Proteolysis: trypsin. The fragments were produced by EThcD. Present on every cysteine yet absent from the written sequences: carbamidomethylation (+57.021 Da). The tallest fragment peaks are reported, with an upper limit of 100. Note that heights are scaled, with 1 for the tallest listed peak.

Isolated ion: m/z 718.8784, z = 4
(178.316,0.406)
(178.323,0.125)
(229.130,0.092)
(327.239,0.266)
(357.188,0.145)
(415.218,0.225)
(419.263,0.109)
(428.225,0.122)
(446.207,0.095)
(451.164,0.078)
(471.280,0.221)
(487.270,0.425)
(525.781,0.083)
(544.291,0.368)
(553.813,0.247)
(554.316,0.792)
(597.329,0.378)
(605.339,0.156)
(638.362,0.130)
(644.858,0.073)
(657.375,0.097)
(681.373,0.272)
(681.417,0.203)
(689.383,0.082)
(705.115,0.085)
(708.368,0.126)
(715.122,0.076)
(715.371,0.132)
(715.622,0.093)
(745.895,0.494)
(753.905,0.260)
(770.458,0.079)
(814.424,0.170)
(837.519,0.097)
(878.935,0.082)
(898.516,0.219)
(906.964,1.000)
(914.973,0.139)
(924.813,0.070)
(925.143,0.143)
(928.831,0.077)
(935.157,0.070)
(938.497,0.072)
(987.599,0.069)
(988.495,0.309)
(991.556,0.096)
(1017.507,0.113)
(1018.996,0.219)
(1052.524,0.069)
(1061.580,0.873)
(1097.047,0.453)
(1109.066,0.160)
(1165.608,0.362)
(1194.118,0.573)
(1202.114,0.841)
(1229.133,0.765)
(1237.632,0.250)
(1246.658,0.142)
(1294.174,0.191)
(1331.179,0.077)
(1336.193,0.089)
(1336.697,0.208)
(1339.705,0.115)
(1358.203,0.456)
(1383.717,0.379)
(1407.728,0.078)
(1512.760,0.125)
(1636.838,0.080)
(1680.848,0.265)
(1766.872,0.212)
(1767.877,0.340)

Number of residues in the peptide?
Residue count: 27.

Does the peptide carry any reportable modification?
No.

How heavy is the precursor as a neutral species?
2871.484 Da, where the mass equals 4 times (m/z − 1.00728).

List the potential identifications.
#1 VPLCGLIAGYNAHEAPSGPDRLPALQR 0.99

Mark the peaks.
327.239 [c3]; 419.263 [z7(2+)]; 471.280 [z4]; 487.270 [c4]; 544.291 [c5]; 553.813 [z10(2+)]; 597.329 [z11(2+)]; 605.339 [y11(2+)]; 644.858 [y12-H2O(2+)]; 657.375 [c6]; 681.373 [z13(2+)]; 681.417 [z6]; 689.383 [y13(2+)]; 745.895 [z14(2+)]; 753.905 [y14(2+)]; 770.458 [c7]; 814.424 [z15(2+)]; 837.519 [z7]; 898.516 [c9]; 906.964 [z17(2+)]; 914.973 [y17(2+)]; 925.143 [y26(3+)]; 988.495 [z18(2+)]; 1018.996 [c20(2+)]; 1052.524 [z20(2+)]; 1061.580 [c10]; 1097.047 [c21(2+)]; 1109.066 [z21(2+)]; 1165.608 [z22(2+)]; 1194.118 [z23(2+)]; 1237.632 [c24(2+)]; 1246.658 [c12]; 1294.174 [c25(2+)]; 1358.203 [c26(2+)]; 1383.717 [c13]; 1512.760 [c14]; 1680.848 [c16]; 1766.872 [c17-H]; 1767.877 [c17]

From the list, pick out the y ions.
y11, y13, y14, y17 and y26.

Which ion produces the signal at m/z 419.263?
m/z 419.263 is due to z7(2+), that is, the last 7 residues (RLPALQR), charge 2+.